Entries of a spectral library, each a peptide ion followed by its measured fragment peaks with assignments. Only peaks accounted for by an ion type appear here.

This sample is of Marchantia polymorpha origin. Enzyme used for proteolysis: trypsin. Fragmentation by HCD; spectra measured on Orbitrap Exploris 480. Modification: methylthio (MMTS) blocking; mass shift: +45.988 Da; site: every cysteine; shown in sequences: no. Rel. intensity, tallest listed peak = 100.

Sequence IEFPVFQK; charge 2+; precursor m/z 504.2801
120.081 100 immonium F
129.102 32 y1-H2O
130.086 13 y1-NH3
147.112 25 y1
215.139 87 a2
243.134 68 b2
257.160 7 y2-H2O
258.145 13 y2-NH3
275.171 14 y2
309.685 15 y5 2+
344.196 15 int(FPV)
422.239 35 y3
472.255 12 int(PVFQ)
521.308 10 y4
618.360 64 y5
765.427 43 y6
876.466 6 y7-H2O
894.473 11 y7
Reliability: very strong

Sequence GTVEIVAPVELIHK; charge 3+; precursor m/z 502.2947
129.102 17 y1-H2O
130.086 10 y1-NH3
131.081 44 a2
141.066 17 b2-H2O
143.118 16 int(VA-CO)
147.113 13 y1
159.076 34 b2
169.133 25 int(PV-CO)
171.113 16 int(VA)
173.128 20 int(TV-CO)
185.165 32 int(IV-CO)
197.128 25 int(PV)
201.123 36 int(TV)
213.159 24 int(IV)
215.139 56 int(EI-CO)
229.118 61 int(VE)
240.134 35 b3-H2O
243.133 53 int(EI)
251.150 10 int(IH)
266.161 22 y2-H2O
284.171 55 y2
324.191 21 int(VEI-H2O)
326.171 19 int(PVE)
342.202 36 int(VEI)
387.188 12 b4
397.255 19 y3
409.249 10 y7-H2O 2+
418.254 74 y7 2+
439.254 28 int(PVEL)
453.772 32 y8 2+
482.259 10 b5-H2O
510.340 15 y4
552.336 14 int(PVELI)
621.372 9 y5-H2O
639.381 43 y5
689.395 14 int(PVELIH)
738.450 29 y6
835.502 100 y7
906.538 55 y8
1005.607 29 y9
Reliability: very strong